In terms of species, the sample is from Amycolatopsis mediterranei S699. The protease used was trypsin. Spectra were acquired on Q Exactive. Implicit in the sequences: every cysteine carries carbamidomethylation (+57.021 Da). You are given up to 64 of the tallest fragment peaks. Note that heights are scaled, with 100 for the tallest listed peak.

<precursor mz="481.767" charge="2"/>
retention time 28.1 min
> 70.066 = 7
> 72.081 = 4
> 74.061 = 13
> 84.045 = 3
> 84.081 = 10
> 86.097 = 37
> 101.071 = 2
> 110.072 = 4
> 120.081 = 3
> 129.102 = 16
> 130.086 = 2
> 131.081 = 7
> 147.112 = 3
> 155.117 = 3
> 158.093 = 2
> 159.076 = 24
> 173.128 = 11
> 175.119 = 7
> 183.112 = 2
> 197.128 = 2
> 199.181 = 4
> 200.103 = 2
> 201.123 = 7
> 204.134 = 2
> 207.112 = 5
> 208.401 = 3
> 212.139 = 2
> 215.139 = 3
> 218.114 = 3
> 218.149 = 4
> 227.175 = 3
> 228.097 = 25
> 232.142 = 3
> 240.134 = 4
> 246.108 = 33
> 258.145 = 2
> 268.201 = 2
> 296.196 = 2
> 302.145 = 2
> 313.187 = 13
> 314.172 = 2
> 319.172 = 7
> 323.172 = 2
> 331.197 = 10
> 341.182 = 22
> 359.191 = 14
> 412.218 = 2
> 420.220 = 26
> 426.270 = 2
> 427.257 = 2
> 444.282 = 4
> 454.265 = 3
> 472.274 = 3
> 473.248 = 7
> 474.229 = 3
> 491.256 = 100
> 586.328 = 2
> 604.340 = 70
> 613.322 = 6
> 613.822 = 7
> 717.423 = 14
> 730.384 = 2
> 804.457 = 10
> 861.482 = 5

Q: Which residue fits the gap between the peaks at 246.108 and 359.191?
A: The peaks are 113.083 apart, matching leucine or isoleucine (L/I) with residue mass 113.084.

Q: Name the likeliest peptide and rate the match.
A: TGSLIATSGR - 99%

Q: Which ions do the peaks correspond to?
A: 175.119 y1, 232.142 y2, 319.172 y3, 420.220 y4, 491.256 y5, 604.340 y6, 717.423 y7, 804.457 y8, 861.482 y9, 159.076 b2, 246.108 b3, 359.191 b4, 472.274 b5, 158.093 y1-NH3, 302.145 y3-NH3, 474.229 y5-NH3, 586.328 y6-H2O, 228.097 b3-H2O, 341.182 b4-H2O, 454.265 b5-H2O, 74.061 a1, 131.081 a2, 218.114 a3, 331.197 a4, 444.282 a5, 473.248 precursor-NH3^2, 173.128 int SL-CO, 183.112 int SL-H2O, 199.181 int LI-CO, 201.123 int SL, 227.175 int LI, 240.134 int GSL-H2O, 258.145 int GSL, 86.097 imm L/I

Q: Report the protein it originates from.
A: Trans-hexaprenyltranstransferase (RAM_02755, A0A9R0U5Z7), residues 199 to 208.

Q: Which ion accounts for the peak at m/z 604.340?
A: m/z 604.340: y6, the last 6 residues (IATSGR), charge 1+.

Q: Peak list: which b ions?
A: b2, b3, b4 and b5.